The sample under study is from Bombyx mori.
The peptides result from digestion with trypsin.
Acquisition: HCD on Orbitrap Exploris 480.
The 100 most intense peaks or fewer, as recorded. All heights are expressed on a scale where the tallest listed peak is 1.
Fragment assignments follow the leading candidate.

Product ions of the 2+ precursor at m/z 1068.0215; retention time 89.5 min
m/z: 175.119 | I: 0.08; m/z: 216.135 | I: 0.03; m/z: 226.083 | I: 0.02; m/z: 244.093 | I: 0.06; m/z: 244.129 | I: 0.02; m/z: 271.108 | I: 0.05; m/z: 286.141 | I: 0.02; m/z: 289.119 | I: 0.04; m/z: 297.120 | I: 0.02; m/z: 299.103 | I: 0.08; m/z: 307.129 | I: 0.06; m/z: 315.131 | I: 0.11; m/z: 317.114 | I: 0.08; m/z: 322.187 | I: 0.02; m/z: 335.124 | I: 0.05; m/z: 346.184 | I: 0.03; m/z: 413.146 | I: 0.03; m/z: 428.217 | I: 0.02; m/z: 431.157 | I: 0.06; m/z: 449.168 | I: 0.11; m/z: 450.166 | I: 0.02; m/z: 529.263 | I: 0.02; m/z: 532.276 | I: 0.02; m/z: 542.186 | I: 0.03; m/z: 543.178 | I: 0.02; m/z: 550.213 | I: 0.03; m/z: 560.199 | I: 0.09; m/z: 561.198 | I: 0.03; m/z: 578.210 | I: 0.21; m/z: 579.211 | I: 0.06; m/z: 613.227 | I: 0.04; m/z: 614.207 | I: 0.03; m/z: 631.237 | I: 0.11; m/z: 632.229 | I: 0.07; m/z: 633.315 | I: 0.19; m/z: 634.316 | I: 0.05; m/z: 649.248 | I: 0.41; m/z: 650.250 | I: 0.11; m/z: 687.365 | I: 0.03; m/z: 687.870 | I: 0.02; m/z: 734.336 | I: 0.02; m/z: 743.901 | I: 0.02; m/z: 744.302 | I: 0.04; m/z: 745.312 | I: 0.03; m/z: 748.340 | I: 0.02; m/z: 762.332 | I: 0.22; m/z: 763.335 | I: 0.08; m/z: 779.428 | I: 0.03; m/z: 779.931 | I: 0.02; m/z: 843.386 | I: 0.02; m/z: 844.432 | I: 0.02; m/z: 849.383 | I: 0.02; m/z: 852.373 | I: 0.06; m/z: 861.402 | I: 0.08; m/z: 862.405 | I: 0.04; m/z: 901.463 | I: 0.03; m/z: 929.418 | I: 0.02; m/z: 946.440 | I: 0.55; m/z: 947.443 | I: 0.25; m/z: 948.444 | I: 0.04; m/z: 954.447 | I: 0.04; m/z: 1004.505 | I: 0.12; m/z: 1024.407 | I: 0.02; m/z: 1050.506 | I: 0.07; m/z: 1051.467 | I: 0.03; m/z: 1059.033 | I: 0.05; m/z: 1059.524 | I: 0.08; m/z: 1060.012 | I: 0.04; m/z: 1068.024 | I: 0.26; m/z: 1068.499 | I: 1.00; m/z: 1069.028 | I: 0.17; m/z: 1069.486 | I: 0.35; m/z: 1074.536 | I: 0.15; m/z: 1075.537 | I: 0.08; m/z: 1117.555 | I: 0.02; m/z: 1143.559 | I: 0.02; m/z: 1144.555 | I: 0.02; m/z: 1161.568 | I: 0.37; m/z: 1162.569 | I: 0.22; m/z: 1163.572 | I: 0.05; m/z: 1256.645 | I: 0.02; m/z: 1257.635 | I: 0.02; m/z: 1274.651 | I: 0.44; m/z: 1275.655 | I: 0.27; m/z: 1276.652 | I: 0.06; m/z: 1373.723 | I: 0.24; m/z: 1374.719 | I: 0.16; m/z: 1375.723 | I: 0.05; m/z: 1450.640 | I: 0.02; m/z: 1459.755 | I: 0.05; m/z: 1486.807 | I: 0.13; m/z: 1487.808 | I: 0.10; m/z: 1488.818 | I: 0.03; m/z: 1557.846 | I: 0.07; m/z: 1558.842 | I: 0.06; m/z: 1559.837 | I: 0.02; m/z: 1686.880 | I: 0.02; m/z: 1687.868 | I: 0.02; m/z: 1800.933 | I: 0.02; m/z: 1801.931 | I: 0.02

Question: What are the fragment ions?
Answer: 175.12 y1 +R; 346.18 y3 +GN; 633.32 y5 +TW; 748.34 y6 +D; 849.38 y7 +T; 946.44 y8 +P; 1074.54 y9 +K; 1161.57 y10 +S; 1274.65 y11 +L; 1373.72 y12 +V; 687.37 y12++; 1486.81 y13 +L; 743.90 y13++; 1557.85 y14 +A; 779.43 y14++; 1686.88 y15 +E; 1800.93 y16 +N; 335.12 b2 +(ac)-EY; 449.17 b3 +N; 578.21 b4 +E; 649.25 b5 +A; 762.33 b6 +L; 861.40 b7 +V; 929.42 y8-NH3; 529.26 y9-NH3++; 1143.56 y10-H2O; 1256.65 y11-H2O; 1257.64 y11-NH3; 317.11 b2-H2O; 431.16 b3-H2O; 560.20 b4-H2O; 631.24 b5-H2O; 632.23 b5-NH3; 843.39 b7-H2O; 307.13 a2; 550.21 a4; 734.34 a6; 1059.52 precursor-NH3++; 1068.02 precursor++; 216.14 int SK; 226.08 int NE-H2O; 244.09 int NE; 297.12 int NEA-H2O; 315.13 int NEA; 428.22 int NEAL; 561.20 b4-H2O iso1; 579.21 b4 iso1; 634.32 y5 iso1; 650.25 b5 iso1; 687.87 y12++ iso1; 763.34 b6 iso1; 779.93 y14++ iso1; 862.41 b7 iso1; 947.44 y8 iso1; 948.44 y8 iso2; 1075.54 y9 iso1; 1144.56 y10-H2O iso1; 1162.57 y10 iso1; 1163.57 y10 iso2; 1275.66 y11 iso1; 1276.65 y11 iso2; 1374.72 y12 iso1; 1375.72 y12 iso2; 1487.81 y13 iso1; 1488.82 y13 iso2; 1558.84 y14 iso1; 1559.84 y14 iso2; 1801.93 y16 iso1

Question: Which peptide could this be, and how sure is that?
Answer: (ac)-EYNEALVLSKPTDTWGNR, 90%

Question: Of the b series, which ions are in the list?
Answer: b2, b3, b4, b5, b6 and b7.